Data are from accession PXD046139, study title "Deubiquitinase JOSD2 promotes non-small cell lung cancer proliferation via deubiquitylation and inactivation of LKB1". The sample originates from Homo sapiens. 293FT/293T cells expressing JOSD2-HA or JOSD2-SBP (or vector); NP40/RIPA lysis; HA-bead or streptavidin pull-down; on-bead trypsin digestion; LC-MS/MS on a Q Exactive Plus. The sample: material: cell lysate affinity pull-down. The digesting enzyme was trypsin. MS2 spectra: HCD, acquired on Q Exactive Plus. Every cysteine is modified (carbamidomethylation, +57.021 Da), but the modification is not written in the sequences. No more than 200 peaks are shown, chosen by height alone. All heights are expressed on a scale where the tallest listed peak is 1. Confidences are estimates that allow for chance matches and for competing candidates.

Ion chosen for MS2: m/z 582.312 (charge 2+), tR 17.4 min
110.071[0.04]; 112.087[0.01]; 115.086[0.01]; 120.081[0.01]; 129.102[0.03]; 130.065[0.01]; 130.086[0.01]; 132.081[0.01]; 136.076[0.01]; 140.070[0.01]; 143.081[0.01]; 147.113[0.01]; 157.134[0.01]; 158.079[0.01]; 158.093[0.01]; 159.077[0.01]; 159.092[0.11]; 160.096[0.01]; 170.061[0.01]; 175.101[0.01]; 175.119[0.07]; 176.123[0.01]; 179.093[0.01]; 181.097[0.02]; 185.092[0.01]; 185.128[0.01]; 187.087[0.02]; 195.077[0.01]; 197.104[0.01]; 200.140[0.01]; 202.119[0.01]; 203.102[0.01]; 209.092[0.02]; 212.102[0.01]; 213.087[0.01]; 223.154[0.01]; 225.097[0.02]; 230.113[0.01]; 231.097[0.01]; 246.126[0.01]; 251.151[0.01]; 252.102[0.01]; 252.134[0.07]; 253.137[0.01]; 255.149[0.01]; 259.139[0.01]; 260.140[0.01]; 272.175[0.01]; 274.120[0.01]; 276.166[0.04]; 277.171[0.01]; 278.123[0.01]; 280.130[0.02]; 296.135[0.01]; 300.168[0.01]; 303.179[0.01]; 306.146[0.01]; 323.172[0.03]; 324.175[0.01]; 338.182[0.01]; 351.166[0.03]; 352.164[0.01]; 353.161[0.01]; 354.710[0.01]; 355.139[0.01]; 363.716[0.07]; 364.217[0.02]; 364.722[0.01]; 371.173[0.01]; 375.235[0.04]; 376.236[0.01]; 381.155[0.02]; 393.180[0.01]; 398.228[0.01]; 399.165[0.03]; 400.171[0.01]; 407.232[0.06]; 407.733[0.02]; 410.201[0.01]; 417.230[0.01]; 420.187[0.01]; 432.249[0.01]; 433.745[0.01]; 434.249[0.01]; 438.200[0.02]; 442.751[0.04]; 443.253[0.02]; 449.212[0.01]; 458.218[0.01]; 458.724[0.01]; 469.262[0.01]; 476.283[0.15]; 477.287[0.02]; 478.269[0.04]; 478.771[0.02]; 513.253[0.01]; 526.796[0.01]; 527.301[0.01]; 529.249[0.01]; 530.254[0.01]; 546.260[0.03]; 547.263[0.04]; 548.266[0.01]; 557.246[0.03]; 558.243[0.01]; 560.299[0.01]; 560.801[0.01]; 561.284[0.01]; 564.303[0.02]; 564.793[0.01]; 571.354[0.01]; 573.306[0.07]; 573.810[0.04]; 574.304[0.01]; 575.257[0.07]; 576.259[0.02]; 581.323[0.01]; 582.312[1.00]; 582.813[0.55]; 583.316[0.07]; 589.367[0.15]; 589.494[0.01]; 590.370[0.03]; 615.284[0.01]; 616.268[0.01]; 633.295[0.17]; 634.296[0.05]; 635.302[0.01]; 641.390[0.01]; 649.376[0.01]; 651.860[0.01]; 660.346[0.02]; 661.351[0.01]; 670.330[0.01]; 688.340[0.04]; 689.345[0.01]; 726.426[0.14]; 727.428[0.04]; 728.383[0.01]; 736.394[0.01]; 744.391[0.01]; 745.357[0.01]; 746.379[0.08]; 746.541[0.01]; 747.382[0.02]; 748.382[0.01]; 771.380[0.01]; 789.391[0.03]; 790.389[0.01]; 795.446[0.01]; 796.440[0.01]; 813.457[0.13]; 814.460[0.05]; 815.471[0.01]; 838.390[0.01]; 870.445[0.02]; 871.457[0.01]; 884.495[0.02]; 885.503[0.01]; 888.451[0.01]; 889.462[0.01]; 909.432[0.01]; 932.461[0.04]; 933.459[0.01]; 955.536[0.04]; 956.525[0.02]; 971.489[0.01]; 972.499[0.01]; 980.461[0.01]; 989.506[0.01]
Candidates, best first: {"(pyro)-QPAASHLTVTR": 0.99}
Formula: C50H82N16O16
Calculated mass: 1162.6095 Da
Matched intensity: 78%
Cleavages seen: 10 of 10
Source protein: Isoform B of Protein SON (SON, P18583-3)
Species: Homo sapiens
Order not fixed by the main ion series: none
Annotated peaks:
| m/z | ion |
|---|---|
| 175.119 | y1 |
| 276.166 | y2 |
| 375.235 | y3 |
| 476.283 | y4 |
| 589.367 | y5 |
| 726.426 | y6 |
| 363.716 | y6^2 |
| 813.457 | y7 |
| 407.232 | y7^2 |
| 884.495 | y8 |
| 442.751 | y8^2 |
| 955.536 | y9 |
| 478.269 | y9^2 |
| 526.796 | y10^2 |
| 209.092 | b2 |
| 280.130 | b3 |
| 351.166 | b4 |
| 438.200 | b5 |
| 575.257 | b6 |
| 688.340 | b7 |
| 789.391 | b8 |
| 888.451 | b9 |
| 989.506 | b10 |
| 158.093 | y1-17 |
| 259.139 | y2-17 |
| 571.354 | y5-18 |
| 354.710 | y6-18^2 |
| 795.446 | y7-18 |
| 398.228 | y7-18^2 |
| 433.745 | y8-18^2 |
| 469.262 | y9-18^2 |
| 420.187 | b5-18 |
| 557.246 | b6-18 |
| 670.330 | b7-18 |
| 771.380 | b8-18 |
| 870.445 | b9-18 |
| 971.489 | b10-18 |
| 181.097 | a2 |
| 252.134 | a3 |
| 323.172 | a4 |
| 410.201 | a5 |
| 547.263 | a6 |
| 660.346 | a7 |
| 573.306 | prec-18^2 |
| 582.312 | prec^2 |
| 115.086 | int. AA-28 |
| 143.081 | int. AA |
| 159.077 | int. AS |
| 197.104 | int. SH-28 |
| 212.102 | int. AAS-18 |
| 223.154 | int. HL-28 |
| 225.097 | int. SH |
| 230.113 | int. AAS |
| 251.151 | int. HL |
| 278.123 | int. ASH-18 |
| 296.135 | int. ASH |
| 338.182 | int. SHL |
| 110.071 | Imm-H |
| 112.087 | Imm-R-17 |
| 176.123 | y1+i |
| 253.137 | a3+i |
| 260.140 | y2-17+i |
| 277.171 | y2+i |
| 324.175 | a4+i |
| 364.217 | y6^2+i |
| 364.722 | y6^2+2i |
| 376.236 | y3+i |
| 407.733 | y7^2+i |
| 434.249 | y8-18^2+i |
| 443.253 | y8^2+i |
| 477.287 | y4+i |
| 478.771 | y9^2+i |
| 527.301 | y10^2+i |
| 548.266 | a6+i |
| 573.810 | prec-18^2+i |
| 576.259 | b6+i |
| 582.813 | prec^2+i |
| 583.316 | prec^2+2i |
| 590.370 | y5+i |
| 661.351 | a7+i |
| 689.345 | b7+i |
| 727.428 | y6+i |
| 790.389 | b8+i |
| 814.460 | y7+i |
| 885.503 | y8+i |
| 889.462 | b9+i |
| 972.499 | b10-18+i |